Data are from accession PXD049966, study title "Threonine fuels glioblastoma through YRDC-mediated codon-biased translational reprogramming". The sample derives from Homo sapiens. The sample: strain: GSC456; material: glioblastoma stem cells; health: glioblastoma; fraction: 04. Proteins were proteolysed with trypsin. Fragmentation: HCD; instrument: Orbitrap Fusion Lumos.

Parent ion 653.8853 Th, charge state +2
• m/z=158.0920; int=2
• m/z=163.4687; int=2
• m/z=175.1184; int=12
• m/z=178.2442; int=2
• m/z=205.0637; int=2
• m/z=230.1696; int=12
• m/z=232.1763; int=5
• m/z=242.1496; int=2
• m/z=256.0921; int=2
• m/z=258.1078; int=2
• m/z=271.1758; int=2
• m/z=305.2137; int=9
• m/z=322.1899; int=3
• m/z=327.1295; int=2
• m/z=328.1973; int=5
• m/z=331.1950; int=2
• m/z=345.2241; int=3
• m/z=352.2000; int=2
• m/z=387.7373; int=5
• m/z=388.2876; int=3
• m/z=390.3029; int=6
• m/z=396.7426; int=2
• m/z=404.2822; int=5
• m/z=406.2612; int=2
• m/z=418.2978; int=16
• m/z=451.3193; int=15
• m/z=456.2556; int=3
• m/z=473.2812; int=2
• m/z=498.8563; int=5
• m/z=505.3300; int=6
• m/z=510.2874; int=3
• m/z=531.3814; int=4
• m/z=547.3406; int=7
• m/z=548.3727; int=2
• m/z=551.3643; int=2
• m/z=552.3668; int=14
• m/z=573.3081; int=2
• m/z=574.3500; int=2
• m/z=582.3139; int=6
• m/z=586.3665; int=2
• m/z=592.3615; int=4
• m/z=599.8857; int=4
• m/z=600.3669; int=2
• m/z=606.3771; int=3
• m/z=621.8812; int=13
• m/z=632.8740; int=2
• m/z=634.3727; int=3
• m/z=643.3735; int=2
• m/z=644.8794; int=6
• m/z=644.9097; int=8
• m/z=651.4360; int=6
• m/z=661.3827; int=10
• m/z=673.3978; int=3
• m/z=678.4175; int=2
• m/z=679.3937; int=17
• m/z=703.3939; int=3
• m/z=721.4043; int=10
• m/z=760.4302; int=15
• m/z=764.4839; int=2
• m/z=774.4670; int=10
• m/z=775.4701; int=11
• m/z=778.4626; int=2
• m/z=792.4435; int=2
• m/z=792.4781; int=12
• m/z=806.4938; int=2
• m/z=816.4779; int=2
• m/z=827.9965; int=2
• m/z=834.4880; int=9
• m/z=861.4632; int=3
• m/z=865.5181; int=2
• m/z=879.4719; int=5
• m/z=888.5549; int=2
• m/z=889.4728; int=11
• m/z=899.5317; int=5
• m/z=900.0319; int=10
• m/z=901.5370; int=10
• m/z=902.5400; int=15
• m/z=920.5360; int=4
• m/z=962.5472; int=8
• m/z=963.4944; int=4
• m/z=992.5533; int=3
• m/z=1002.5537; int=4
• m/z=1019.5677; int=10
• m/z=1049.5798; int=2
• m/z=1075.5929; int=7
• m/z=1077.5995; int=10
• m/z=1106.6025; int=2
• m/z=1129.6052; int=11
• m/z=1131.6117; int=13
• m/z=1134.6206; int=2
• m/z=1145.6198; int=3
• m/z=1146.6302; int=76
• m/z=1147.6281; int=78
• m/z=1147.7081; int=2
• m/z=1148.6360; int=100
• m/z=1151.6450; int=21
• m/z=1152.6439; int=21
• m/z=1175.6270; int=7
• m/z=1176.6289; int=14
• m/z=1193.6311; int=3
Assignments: 158.0920 [y1-NH3], 175.1184 [y1], 271.1758 [y2-NH3], 305.2137 [cleaved tag], 328.1973 [y3-NH3], 345.2241 [y3], 390.3029 [a1], 418.2978 [b1], 456.2556 [y4-NH3], 473.2812 [y4], 547.3406 [b2], 586.3665 [y5], 606.3771 [a3], 634.3727 [b3], 644.8794 [parent-H2O²⁺], 673.3978 [y6], 703.3939 [b4-H2O], 721.4043 [b4], 760.4302 [y7], 806.4938 [a5], 816.4779 [b5-H2O], 834.4880 [b5], 889.4728 [y8], 962.5472 [b6], 1019.5677 [b7]
Leading candidate: (+304.21)-LESSIQGLR
Certainty: 0.99
Mods: a TMTpro tag on the N-terminus
Molecular formula: C50[13C]7H100N14[15N]2O18
Monoisotopic mass: 1305.7577 Da
Precursor mass error: -1.3 ppm
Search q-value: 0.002
Protein match: Actin-related protein 2/3 complex subunit 1A (ARPC1A, Q92747)
Species: Homo sapiens
Neutral mass: 1305.756 Da